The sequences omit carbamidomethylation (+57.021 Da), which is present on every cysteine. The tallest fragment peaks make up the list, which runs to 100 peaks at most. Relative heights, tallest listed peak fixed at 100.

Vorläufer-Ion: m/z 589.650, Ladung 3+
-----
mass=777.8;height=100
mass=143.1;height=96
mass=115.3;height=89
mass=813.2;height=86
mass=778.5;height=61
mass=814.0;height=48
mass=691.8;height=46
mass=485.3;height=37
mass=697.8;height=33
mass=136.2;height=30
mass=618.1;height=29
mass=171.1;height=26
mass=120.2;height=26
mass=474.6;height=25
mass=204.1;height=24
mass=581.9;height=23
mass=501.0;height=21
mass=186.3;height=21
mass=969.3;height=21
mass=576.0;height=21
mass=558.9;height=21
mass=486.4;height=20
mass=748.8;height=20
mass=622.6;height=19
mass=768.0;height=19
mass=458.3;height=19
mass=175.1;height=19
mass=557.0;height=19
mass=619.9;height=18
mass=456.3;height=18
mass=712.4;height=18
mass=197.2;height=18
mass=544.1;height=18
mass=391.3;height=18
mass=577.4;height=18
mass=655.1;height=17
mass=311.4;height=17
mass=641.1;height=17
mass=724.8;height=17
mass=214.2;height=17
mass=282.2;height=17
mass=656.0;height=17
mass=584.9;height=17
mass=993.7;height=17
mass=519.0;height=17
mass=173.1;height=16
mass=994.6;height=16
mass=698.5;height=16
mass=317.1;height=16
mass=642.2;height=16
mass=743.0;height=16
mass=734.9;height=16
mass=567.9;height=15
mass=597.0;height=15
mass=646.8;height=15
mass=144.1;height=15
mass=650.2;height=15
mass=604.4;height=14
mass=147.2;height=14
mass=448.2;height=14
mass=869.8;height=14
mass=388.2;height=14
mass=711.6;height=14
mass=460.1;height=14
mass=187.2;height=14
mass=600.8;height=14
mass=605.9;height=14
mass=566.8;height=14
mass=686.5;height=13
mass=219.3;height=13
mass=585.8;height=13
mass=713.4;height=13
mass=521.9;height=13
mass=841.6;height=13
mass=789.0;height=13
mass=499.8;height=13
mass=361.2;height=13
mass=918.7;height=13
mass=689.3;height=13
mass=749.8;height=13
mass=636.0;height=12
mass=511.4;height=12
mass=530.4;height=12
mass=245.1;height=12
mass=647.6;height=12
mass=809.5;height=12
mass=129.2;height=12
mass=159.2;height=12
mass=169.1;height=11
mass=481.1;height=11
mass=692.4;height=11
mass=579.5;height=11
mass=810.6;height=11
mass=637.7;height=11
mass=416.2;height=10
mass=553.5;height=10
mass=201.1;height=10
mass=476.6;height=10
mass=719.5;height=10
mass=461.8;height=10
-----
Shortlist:
* (carb)-VAGDFAGIGKWHPAIGK - 85%
Mods: carbamylation on the N-terminus | Theoretical neutral mass: 1765.9264 Da | Backbone bonds with an ion: 9 of 16 | Measured neutral mass: 1765.928 Da | Residues the ladder does not order: G3-D4, A6-I8, G9-H12, P13-A14
Peak annotations:
  777.8 y15++
  143.1 b1+
  115.3 a1+
  813.2 y16++
  691.8 y13++
  485.3 y5+
  618.1 y12++
  120.2 immonium F
  204.1 y2+
  214.2 b2+
  993.7 y9+
  317.1 y3+
  604.4 b6+ or y6-H2O+
  147.2 y1+
  388.2 y4+ or b8++
  159.2 immonium W

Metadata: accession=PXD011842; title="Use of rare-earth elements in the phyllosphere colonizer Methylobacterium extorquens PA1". Taxonomy: Methylorubrum extorquens PA1. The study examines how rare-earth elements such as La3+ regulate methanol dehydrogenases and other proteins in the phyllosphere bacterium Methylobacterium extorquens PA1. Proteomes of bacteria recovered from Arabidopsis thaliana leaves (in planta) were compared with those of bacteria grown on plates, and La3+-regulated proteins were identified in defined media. Digestion was done with trypsin. The fragmentation method was HCD, and the measurements were made on Orbitrap Fusion. Expect fragment mass errors of up to 0.5 m/z.